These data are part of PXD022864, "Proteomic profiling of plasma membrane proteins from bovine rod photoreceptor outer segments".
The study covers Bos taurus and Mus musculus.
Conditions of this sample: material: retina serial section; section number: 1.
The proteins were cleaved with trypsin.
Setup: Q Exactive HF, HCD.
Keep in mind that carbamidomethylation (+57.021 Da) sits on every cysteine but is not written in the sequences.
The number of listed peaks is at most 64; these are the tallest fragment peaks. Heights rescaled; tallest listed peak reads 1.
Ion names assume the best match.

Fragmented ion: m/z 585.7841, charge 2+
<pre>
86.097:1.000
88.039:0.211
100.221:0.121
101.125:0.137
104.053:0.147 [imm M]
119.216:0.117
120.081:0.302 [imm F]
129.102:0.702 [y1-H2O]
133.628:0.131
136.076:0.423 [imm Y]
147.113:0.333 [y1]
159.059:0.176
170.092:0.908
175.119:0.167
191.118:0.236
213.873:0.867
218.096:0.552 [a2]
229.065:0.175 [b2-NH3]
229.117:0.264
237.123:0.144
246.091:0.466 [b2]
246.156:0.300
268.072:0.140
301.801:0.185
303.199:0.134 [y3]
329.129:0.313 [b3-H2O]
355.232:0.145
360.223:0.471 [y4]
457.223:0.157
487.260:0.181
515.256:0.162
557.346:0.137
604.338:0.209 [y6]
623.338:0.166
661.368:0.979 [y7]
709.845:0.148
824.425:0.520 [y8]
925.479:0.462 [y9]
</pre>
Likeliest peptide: NMTYGPFGGVK
How sure: very strong
Chemical formula: C53H79N13O15S
Monoisotopic mass: 1169.5539 Da
Explained intensity: 50%
Backbone bonds with an ion: 7 of 10
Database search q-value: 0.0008
Organism: Mus musculus
Specificity: one end was not made by the enzyme
Residues the ladder does not order: N1-M2, P6-F7, G9-V10